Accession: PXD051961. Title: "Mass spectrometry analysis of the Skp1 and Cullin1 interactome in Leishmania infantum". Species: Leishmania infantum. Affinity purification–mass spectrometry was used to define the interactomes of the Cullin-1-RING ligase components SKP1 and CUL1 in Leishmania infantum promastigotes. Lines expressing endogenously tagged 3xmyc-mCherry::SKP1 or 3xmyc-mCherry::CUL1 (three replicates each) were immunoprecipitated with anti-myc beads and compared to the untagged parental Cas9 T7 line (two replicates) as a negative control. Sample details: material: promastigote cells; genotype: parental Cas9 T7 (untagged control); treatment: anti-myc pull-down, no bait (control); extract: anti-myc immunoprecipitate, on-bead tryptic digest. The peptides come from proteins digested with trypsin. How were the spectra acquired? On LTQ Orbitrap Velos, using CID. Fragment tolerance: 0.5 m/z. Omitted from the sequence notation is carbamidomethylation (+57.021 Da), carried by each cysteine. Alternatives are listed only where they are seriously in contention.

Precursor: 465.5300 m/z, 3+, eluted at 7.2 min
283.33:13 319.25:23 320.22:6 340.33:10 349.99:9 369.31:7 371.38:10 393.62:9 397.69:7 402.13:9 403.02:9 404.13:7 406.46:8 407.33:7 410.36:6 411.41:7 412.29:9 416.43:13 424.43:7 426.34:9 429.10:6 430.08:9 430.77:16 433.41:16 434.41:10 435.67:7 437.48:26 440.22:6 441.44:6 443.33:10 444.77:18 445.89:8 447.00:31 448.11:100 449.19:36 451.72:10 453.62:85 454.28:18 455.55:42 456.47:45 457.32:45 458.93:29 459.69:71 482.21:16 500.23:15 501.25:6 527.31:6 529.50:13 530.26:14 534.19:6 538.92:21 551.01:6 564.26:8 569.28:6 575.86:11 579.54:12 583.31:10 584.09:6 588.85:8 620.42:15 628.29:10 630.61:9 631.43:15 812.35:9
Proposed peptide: HWSGDDNTYGSR - 0.95
Elemental formula: C58H79N19O22
Calculated monoisotopic mass: 1393.5647 Da
Explained intensity: 18%
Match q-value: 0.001
Source protein: Glutaminyl_cyclase_-_putative (LINF_050014700, A0A6L0WHU8)
Species: Leishmania infantum
Residues the ladder does not order: H1-T8, G10-R12
Peaks accounted for: 459.69 prec-H2O+++, 457.32 b8++, 319.25 y3, 538.92 b9++, 482.21 y4, 583.31 y5 or b5, 812.35 y7 or b7